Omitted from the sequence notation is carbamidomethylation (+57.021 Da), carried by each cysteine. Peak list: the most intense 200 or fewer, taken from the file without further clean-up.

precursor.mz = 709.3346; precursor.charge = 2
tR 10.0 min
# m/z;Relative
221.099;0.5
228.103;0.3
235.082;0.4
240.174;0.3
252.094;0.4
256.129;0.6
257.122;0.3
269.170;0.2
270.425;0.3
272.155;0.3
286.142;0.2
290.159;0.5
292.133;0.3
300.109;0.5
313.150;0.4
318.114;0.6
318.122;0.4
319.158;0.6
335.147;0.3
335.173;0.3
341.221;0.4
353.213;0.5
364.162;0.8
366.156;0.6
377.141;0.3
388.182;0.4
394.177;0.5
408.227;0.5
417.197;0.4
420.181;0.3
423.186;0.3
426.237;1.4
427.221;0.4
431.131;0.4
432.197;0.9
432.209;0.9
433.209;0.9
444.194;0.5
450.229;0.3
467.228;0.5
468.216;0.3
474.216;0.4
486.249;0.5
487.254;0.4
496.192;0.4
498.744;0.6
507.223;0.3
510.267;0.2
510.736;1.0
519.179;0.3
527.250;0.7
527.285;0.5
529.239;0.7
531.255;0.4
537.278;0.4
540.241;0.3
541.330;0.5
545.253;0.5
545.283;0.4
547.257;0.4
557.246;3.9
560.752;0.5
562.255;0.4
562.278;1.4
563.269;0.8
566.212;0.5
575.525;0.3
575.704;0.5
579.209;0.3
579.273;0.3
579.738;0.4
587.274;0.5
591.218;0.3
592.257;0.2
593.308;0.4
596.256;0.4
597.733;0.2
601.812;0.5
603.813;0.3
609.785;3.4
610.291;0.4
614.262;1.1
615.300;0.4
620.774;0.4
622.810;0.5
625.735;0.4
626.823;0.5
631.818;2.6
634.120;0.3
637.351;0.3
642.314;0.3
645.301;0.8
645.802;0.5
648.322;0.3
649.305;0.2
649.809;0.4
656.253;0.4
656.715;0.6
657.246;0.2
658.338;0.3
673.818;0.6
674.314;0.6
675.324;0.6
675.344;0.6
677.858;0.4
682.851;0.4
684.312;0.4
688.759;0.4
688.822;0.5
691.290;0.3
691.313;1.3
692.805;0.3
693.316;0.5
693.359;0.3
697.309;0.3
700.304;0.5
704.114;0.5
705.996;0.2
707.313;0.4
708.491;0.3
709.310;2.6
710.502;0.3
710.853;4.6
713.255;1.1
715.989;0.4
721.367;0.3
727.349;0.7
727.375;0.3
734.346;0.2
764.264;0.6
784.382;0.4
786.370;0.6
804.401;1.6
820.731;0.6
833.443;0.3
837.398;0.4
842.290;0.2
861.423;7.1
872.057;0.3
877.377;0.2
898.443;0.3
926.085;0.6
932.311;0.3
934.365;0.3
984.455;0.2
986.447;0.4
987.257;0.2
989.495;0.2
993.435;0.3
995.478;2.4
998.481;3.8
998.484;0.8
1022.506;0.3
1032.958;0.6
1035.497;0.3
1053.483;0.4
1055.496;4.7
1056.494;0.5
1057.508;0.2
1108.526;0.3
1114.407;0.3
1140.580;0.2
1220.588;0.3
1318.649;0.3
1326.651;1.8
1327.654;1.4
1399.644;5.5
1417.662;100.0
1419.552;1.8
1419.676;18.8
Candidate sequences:
- AGAYGHGLEQVCR 0.99
Elemental formula: C59H92N20O19S
Calculated monoisotopic mass: 1416.6568 Da
Error: -1.5 ppm
Share of listed intensity explained: 58%
Cleavages seen: 11 of 12
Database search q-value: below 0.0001
Taxon: Akkermansia muciniphila
Fragment assignments:
335.147	y2
562.278	y4
691.313	y5
804.401	y6
861.423	y7
998.481	y8
1055.496	y9
609.785	y10++
645.301	y11++
673.818	y12++
420.181	b5
557.246	b6
614.262	b7
727.349	b8
984.455	b10
318.122	y2-NH3
417.197	y3-NH3
545.253	y4-NH3
596.256	b7-H2O
1417.662	parent
610.291	y10++ M+1
645.802	y11++ M+1
674.314	y12++ M+1
1056.494	y9 M+1

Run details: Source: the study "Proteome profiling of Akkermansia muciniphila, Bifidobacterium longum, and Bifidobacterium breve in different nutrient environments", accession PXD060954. Organism(s): Akkermansia muciniphila ATCC BAA-835. Conditions of this sample: strain: ATCC BAA-835; treatment: monoculture; medium: BHI base medium; material: cell pellet; time: 24 h. The proteins were cleaved with trypsin. Spectrometer: timsTOF Pro.